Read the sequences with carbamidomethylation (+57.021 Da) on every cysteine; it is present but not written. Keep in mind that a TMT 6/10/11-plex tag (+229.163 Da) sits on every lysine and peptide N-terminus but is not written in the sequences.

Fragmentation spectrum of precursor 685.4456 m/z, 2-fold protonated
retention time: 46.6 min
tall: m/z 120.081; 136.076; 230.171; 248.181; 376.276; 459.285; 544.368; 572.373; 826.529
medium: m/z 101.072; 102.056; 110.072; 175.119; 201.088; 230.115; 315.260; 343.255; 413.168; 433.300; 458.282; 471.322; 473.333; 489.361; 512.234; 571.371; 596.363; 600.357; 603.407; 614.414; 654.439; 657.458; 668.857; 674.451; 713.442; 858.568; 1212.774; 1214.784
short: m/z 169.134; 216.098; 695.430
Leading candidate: LQELLPAK
Posterior probability: 99%
Chemical formula: C58[13C]8H114N12[15N]2O16 | Mass error: +1.5 ppm | Intensity explained: 41% | Cleavages seen: 5 of 7 | Source protein: Vitamin K-dependent gamma-carboxylase (Ggcx, O88496) | Organism: Rattus norvegicus | Observed mass: 1368.877 Da | Order not shown by the fragments: Q2-E3, P6-A7
Annotation: y1 376.276 | y3 544.368 | y4 657.458 | b1 343.255 | b3 600.357 | b4 713.442 | b5 826.529 | b4-H2O 695.430 | a1 315.260 | imm. Q 101.072 | imm. E 102.056 | tag ion 230.171

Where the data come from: The sample was prepared from Rattus norvegicus. Sample details: material: adenohypophysis; multiplexed conditions: negative control and GnRH (gonadorelin) treated. Protease used: trypsin. The measurements used Q Exactive HF as the mass spectrometer and HCD for fragmentation.